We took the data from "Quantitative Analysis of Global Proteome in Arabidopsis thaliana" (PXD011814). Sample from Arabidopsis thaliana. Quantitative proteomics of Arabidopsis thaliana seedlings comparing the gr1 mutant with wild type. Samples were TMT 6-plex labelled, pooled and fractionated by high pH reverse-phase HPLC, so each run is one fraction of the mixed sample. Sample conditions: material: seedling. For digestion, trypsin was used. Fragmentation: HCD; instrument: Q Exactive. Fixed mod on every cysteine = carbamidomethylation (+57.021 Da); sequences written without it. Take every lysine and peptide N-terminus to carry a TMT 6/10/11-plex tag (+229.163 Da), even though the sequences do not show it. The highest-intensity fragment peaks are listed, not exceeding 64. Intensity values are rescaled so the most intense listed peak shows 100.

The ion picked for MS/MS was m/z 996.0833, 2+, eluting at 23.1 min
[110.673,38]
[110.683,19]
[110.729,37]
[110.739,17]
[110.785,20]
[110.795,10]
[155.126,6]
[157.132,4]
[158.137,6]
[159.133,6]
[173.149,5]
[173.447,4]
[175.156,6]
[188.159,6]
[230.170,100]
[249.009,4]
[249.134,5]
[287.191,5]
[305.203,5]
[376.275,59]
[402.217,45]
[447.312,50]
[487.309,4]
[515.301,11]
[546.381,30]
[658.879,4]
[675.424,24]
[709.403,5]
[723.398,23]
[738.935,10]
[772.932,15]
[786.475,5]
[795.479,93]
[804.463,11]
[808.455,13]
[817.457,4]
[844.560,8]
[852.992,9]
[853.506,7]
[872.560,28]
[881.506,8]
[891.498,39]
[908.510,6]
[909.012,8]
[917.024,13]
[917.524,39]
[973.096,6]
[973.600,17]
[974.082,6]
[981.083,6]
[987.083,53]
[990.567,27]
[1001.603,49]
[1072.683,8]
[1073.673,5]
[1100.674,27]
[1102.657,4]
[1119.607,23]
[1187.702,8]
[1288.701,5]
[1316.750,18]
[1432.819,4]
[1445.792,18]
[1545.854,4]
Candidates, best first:
* GDLKEVSEEVAK [99%]
PTMs: only the fixed ones
Elemental formula: C79[13C]12H154N17[15N]3O28
Calculated monoisotopic mass: 1990.1555 Da
Bond coverage: 11 of 11
Observed mass: 1990.152 Da
Annotation: cleaved tag 230.170 | b1 287.191 | y1 376.275 | b2 402.217 | y2 447.312 | a3 487.309 | b3 515.301 | y3 546.381 | b8++ 658.879 | y4 675.424 | b9++ 723.398 | y9++ 738.935 | b10++ 772.932 | y10-H2O++ 786.475 | y10++ 795.479 | y5 804.463 | b11++ 808.455 | a4 844.560 | y11++ 852.992 | b4 872.560 | y6 891.498 | parent-H2O++ 987.083 | y7 990.567 | b5 1001.603 | a6 1072.683 | b6 1100.674 | y8 1119.607 | b7 1187.702 | b8 1316.750 | b9 1445.792